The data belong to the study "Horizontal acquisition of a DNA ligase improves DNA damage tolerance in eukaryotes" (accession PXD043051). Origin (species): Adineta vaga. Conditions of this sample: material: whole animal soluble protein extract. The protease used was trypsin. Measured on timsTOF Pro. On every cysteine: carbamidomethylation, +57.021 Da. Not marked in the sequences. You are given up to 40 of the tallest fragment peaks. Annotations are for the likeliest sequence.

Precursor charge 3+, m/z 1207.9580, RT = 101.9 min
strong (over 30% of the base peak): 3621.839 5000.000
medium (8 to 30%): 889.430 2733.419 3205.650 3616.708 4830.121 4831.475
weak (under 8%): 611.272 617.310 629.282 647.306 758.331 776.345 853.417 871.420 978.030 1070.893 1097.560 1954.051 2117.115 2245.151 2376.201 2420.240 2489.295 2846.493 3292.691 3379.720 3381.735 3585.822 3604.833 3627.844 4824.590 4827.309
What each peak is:
  1954.051 y17
  2117.115 y18
  2245.151 y19
  2376.201 y20
  2489.295 y21
  2733.419 y23
  2846.493 y24
  3205.650 y27
  3292.691 y28
  3379.720 y29
  629.282 b6
  776.345 b7
  889.430 b8
  2420.240 b21
  611.272 b6-H2O
  758.331 b7-H2O
  871.420 b8-H2O
  3621.839 parent
  617.310 PFLMQ internal
Call: EISSPDFLPFLMQYPDSILIIEDAENIIKDR (confidence 90%)
Modified residues: none | Molecular formula: C165H257N37O52S | Precursor mass error: +5.5 ppm | Intensity explained: 50% | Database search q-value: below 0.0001 | Precursor neutral mass: 3620.852 Da | Order not shown by the fragments: E1-I2, P5-D6, P9-F10, P15-I21, E22-R31